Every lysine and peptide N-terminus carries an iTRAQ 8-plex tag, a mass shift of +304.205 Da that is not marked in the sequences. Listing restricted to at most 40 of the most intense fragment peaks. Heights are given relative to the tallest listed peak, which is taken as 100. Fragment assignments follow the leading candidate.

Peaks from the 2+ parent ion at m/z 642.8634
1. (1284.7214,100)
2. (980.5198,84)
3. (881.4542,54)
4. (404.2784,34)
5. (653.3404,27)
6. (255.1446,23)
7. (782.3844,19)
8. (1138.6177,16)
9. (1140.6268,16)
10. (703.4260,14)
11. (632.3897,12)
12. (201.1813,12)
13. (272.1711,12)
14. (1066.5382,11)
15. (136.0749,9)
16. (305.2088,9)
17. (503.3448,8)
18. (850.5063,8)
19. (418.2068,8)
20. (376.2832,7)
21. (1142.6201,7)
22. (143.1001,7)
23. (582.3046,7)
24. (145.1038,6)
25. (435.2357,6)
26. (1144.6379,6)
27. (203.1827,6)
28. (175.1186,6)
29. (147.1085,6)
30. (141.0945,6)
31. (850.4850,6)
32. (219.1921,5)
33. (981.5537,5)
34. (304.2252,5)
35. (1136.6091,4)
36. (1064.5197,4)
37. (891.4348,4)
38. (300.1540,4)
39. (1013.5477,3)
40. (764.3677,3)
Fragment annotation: 1284.7214 = prec, 881.4542 = y7, 404.2784 = b1, 653.3404 = y5, 255.1446 = y2-NH3, 782.3844 = y6, 703.4260 = b4, 632.3897 = b3, 272.1711 = y2, 136.0749 = Y immonium, 503.3448 = b2, 850.5063 = b5, 418.2068 = y3-NH3, 376.2832 = a1, 582.3046 = y4, 435.2357 = y3, 175.1186 = y1, 300.1540 = internal VEA, 1013.5477 = b6, 764.3677 = y6-H2O
Proposed peptide: VVEAFYPR
Confidence: almost certain
PTMs: only the fixed ones | Monoisotopic mass: 1283.7181 Da | Mass error: -4.5 ppm | Share of listed intensity explained: 62% | Backbone bonds with an ion: 7 of 7 | Protein match: Phosphoenolpyruvate synthase (TEU_06000, A0A097QTV2) | Precursor neutral mass: 1283.712 Da | Residues whose order the peaks leave open: none

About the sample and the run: The sample material stems from Thermococcus eurythermalis. Quantitative proteomics of the hyperthermophilic, piezophilic archaeon Thermococcus eurythermalis A501 under extreme stresses, here high hydrostatic pressure. Cells grown at 40 MPa (at 85°C and 95°C) were compared with the optimal condition (85°C, pH 7, 2.3% NaCl, 10 MPa), using quadruplicate cultures and 8-plex iTRAQ labelling. The sample: strain: A501; material: cells; medium: Thermococcales rich medium; genome: CP008887-CP008888. The protein sample was treated with trypsin for digestion. These spectra were measured on TripleTOF 5600.